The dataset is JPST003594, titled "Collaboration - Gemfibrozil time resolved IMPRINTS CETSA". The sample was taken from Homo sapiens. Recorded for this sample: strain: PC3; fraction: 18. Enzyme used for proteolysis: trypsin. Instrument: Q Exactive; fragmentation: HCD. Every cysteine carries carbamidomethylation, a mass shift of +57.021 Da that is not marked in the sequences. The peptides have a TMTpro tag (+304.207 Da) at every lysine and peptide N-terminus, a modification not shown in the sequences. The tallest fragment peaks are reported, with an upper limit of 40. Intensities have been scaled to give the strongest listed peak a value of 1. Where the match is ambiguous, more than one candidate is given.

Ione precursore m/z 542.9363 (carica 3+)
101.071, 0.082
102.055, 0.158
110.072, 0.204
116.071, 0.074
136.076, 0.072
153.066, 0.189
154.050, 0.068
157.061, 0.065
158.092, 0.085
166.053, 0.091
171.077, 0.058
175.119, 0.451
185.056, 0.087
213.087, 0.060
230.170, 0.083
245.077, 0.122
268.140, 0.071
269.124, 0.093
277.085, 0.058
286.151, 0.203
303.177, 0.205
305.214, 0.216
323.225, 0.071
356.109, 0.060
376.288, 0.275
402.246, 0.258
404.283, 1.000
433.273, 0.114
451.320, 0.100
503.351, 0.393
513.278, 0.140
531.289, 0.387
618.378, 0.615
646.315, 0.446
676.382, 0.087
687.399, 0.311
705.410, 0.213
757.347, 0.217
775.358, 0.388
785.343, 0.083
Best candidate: VVDSM(+15.99)EDEVQR (99%)
Elemental formula: C60[13C]7H112N16[15N]2O26S
Theoretical neutral mass: 1625.7891 Da
Error: -1.3 ppm
Share of listed intensity explained: 78%
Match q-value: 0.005
Protein match: Phenylalanine--tRNA ligase alpha subunit (FARSA, Q9Y285)
Protein positions: 128-138
Order not fixed by the main ion series: none
What each peak is: 101.071 (immonium Q) | 102.055 (immonium E) | 158.092 (y1-NH3) | 175.119 (y1) | 245.077 (internal-ED) | 277.085 (internal-M(+15.99)E) | 286.151 (y2-NH3) | 303.177 (y2) | 305.214 (cleaved tag) | 376.288 (a1) | 402.246 (y3) | 404.283 (b1) | 503.351 (b2) | 513.278 (y4-H2O) | 531.289 (y4) | 618.378 (b3) | 646.315 (y5) | 687.399 (b4-H2O) | 705.410 (b4) | 757.347 (y6-H2O) | 775.358 (y6)